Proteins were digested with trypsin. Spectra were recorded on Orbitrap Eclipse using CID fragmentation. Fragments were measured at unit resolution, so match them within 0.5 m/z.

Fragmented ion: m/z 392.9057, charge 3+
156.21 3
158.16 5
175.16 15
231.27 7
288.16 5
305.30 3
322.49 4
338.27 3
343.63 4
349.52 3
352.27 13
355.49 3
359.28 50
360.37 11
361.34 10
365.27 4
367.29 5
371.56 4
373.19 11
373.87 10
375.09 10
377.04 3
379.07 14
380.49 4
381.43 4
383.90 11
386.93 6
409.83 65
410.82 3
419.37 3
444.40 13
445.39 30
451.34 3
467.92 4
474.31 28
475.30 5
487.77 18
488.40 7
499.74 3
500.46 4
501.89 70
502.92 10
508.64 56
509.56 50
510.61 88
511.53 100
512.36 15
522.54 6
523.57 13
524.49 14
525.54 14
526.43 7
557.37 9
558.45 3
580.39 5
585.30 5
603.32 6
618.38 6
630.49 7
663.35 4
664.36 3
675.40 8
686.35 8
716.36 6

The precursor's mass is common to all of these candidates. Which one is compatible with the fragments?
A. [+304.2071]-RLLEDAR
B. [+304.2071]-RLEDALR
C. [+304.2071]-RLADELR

Best fit: B
Count of matched b and y ions: 7 for A, 11 for B and 8 for C.

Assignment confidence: 0.95
Labelled peaks:
* 175.16 = y1
* 288.16 = y2
* 352.27 = b3 2+
* 359.28 = y3
* 360.37 = y3 isotope
* 409.83 = b4 2+
* 445.39 = b5 2+
* 474.31 = y4
* 475.30 = y4 isotope
* 501.89 = b6 2+
* 557.37 = b2-NH3
* 558.45 = b2-NH3 isotope
* 603.32 = y5
* 675.40 = a3
* 716.36 = y6